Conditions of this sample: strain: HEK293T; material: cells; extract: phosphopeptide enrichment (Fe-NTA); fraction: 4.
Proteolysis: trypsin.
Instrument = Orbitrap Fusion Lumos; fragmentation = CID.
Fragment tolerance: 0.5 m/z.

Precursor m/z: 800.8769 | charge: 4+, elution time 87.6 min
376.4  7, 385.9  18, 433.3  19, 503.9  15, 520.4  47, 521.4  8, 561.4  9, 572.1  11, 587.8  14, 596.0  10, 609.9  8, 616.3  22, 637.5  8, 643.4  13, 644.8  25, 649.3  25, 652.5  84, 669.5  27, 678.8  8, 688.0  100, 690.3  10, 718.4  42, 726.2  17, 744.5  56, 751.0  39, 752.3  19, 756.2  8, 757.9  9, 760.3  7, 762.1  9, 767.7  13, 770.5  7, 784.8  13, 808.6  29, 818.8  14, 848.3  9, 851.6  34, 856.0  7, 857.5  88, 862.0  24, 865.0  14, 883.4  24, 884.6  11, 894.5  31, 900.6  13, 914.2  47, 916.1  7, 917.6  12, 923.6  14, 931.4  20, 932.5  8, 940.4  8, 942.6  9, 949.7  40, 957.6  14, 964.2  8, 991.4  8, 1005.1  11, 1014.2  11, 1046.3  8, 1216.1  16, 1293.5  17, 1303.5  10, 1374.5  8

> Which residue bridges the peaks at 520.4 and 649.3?
Measured gap 128.9 versus residue mass 129.0: a match to glutamate (E).

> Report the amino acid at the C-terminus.
It is lysine (K).

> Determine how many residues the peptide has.
21 residues.

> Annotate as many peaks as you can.
376.4: y1
433.3: y2
520.4: y3
649.3: y4
503.9: y5^2+
561.4: y6^2+
644.8: y7^2+
718.4: y8^2+
857.5: y10^2+
572.1: y10^3+
914.2: y11^2+
609.9: y11^3+
949.7: y12^2+
1014.2: y13^2+
616.3: b4
931.4: b6
1046.3: b7
1303.5: b9
652.5: b9^2+
1374.5: b10
688.0: b10^2+
744.5: b11^2+
883.4: b13^2+
596.0: y7-H3PO4^2+
669.5: y8-H3PO4^2+
751.0: y9-H3PO4^2+
808.6: y10-H3PO4^2+
865.0: y11-H3PO4^2+
900.6: y12-H3PO4^2+
940.4: y12-H2O^2+
1005.1: y13-H2O^2+
678.8: b10-H2O^2+
991.4: b15-H3PO4^2+
521.4: y3 M+1
932.5: b6 M+1

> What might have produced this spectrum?
(+229.16)-AEGEWEDQEALDYFS(+79.97)DK(+229.16)ESGK(+229.16) (confident)

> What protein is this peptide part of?
Bcl-2-associated transcription factor 1 (BCLAF1, Q9NYF8), residues 371 to 391.

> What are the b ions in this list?
b4, b6, b7, b9, b10, b11 and b13.